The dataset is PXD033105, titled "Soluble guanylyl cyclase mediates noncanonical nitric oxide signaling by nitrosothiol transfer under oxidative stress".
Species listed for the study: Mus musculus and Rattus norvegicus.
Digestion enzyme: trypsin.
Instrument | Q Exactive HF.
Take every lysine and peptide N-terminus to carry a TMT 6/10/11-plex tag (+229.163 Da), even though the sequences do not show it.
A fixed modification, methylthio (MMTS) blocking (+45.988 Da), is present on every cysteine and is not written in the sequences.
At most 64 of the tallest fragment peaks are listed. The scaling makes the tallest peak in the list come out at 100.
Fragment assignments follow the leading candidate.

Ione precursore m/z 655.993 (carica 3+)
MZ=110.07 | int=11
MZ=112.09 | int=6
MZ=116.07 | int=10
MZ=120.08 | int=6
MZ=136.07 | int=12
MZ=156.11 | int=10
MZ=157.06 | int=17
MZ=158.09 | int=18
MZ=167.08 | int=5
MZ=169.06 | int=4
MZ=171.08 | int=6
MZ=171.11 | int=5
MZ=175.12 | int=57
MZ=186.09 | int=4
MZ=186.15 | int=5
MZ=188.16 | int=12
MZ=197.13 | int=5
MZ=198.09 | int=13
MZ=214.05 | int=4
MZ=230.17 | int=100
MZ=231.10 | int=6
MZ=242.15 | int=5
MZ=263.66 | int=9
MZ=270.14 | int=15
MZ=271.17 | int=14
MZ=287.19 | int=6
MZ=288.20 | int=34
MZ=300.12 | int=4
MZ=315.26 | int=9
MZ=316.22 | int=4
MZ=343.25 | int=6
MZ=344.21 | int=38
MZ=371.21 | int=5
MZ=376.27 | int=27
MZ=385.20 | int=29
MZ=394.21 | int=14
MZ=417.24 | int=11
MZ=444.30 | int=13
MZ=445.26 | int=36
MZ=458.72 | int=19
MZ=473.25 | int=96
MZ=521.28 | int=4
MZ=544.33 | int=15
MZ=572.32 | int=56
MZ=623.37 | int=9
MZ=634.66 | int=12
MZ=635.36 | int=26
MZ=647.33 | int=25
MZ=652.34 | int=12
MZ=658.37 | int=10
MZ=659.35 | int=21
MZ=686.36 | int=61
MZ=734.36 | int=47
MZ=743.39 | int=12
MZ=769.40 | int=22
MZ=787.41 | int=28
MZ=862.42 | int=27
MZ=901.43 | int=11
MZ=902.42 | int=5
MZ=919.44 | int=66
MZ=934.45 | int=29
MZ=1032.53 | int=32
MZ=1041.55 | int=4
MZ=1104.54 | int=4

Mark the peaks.
175.12 is y1 +R; 288.20 is y2 +L; 417.24 is y3 +E; 647.33 is y5 +TE; 734.36 is y6 +S; 862.42 is y7 +Q; 919.44 is y8 +G; 1032.53 is y9 +L; 344.21 is b1 +N; 473.25 is b2 +E; 572.32 is b3 +V; 686.36 is b4 +N; 787.41 is b5 +T; 934.45 is b6 +M[+15.9949]; 158.09 is y1-NH3; 271.17 is y2-NH3; 901.43 is y8-H2O; 902.42 is y8-NH3; 769.40 is b5-H2O; 316.22 is a1; 445.26 is a2; 544.33 is a3; 658.37 is a4; 634.66 is precursor-CH4SO 3+; 171.11 is int. LG; 186.09 is int. GQ; 231.10 is int. TE; 112.09 is Imm-R-NH3; 230.17 is intact tag

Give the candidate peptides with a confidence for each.
NEVNTM[+15.9949]LGQSTEELR
Confidence: 0.99
Not ruled out: nothing close

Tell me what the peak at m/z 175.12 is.
The peak at m/z 175.12 belongs to y1, i.e. the last residue (R), charge 1+.

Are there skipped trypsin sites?
No.

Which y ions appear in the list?
y1, y2, y3, y5, y6, y7, y8 and y9.

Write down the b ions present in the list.
b1, b2, b3, b4, b5 and b6.